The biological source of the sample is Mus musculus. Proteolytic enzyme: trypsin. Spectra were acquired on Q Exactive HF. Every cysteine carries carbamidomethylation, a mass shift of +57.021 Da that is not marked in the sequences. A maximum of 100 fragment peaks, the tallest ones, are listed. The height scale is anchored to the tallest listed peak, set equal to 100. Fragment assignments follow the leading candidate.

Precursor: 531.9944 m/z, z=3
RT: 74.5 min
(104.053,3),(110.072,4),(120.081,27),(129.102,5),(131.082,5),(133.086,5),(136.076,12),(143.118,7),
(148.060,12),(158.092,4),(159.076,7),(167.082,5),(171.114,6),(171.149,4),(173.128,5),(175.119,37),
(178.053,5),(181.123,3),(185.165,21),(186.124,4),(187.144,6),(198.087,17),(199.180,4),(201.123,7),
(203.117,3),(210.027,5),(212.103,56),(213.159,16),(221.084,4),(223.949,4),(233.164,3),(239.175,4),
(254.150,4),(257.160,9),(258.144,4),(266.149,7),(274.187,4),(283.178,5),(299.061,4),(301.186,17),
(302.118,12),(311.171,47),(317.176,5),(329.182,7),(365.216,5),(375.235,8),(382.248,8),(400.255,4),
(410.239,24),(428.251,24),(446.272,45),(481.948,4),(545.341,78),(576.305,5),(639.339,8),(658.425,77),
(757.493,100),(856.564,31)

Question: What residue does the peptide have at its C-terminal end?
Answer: Arginine [R].

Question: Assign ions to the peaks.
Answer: {"131.082": "a2", "143.118": "internal GL-CO", "158.092": "y1-NH3", "159.076": "b2", "171.114": "internal GL", "173.128": "internal TV-CO", "175.119": "y1", "185.165": "internal LV-CO", "198.087": "b3-H2O", "201.123": "internal TV", "212.103": "internal PN", "213.159": "internal LV", "257.160": "y2-NH3", "258.144": "internal SGL", "274.187": "y2", "301.186": "a4", "311.171": "b4-H2O", "329.182": "b4", "375.235": "y3", "400.255": "a5", "410.239": "b5-H2O", "428.251": "b5", "446.272": "y4", "545.341": "y5", "658.425": "y6", "757.493": "y7", "856.564": "y8"}

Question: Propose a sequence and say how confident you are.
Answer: ASGLVPNVVVLVATVR
Match confidence: 99%

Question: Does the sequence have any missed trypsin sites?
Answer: No missed cleavages.

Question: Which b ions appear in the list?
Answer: b2, b4 and b5.

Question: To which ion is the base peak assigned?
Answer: That peak, m/z 757.493, is y7: the last 7 residues (VLVATVR), charge 1+.